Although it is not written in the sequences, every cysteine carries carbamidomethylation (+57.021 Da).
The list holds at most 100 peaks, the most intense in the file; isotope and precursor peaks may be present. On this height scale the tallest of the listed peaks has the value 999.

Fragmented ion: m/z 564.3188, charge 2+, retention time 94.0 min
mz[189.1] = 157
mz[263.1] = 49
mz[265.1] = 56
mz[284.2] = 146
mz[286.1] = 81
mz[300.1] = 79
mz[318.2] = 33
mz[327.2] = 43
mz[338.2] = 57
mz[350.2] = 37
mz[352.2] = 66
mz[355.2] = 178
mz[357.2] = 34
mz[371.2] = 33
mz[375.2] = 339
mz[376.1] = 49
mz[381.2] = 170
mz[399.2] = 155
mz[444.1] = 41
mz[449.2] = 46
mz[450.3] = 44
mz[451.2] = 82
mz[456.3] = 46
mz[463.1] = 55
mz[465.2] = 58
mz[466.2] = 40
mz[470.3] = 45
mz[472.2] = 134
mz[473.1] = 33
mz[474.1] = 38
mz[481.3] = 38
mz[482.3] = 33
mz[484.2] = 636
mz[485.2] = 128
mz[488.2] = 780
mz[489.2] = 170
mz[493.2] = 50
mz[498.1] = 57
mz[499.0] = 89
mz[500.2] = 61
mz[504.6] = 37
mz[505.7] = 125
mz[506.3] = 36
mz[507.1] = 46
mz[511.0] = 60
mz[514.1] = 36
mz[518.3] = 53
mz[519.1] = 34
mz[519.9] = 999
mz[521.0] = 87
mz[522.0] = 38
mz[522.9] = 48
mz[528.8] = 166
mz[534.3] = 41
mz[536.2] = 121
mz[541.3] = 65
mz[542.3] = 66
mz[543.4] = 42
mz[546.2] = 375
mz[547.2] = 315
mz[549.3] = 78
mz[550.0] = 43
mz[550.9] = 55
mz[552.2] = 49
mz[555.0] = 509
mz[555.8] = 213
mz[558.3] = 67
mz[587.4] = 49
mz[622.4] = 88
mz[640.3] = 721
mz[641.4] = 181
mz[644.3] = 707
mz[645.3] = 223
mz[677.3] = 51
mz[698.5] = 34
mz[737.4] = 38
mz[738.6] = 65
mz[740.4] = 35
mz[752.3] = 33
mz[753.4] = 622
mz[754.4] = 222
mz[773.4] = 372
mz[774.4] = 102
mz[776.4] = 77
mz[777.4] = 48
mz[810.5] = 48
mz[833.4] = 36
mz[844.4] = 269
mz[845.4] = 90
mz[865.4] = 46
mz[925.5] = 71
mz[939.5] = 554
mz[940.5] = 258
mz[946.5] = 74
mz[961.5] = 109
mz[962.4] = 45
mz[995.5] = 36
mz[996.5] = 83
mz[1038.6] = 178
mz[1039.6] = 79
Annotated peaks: 189.1 -> y2 | 318.2 -> y3 | 375.2 -> y4 | 488.2 -> y5 | 587.4 -> y6 | 644.3 -> y7 | 773.4 -> y8 | 844.4 -> y9 | 284.2 -> b3 | 355.2 -> b4 | 484.2 -> b5 | 541.3 -> b6 | 640.3 -> b7 | 753.4 -> b8 | 810.5 -> b9 | 939.5 -> b10 | 1038.6 -> b11 | 300.1 -> y3-H2O | 357.2 -> y4-H2O | 622.4 -> b7-H2O | 327.2 -> a4 | 456.3 -> a5 | 555.0 -> precursor-H2O²⁺ | 376.1 -> y4 iso1 | 485.2 -> b5 iso1 | 489.2 -> y5 iso1 | 641.4 -> b7 iso1 | 645.3 -> y7 iso1 | 754.4 -> b8 iso1 | 774.4 -> y8 iso1 | 845.4 -> y9 iso1 | 940.5 -> b10 iso1 | 1039.6 -> b11 iso1
Peptide: GLLAEGVLGEVA - very strong
Mods: none; Formula: C50H86N12O17; Calculated monoisotopic mass: 1126.6234 Da; Error: -0.3 ppm; From protein: Uncharacterized oxidoreductase YdgJ (ydgJ, P77376); Location: 135-146; Species: Escherichia coli; Precursor neutral mass: 1126.623 Da; Specificity: one end was not made by the enzyme

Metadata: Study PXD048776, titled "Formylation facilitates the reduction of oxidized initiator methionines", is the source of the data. The sample derives from Escherichia coli. The sample: method: C18 nanoLC, Orbitrap Fusion Lumos, positive mode, DDA CID. The sample was digested using trypsin. Fragmented using CID. Fragment tolerance: 0.5 m/z.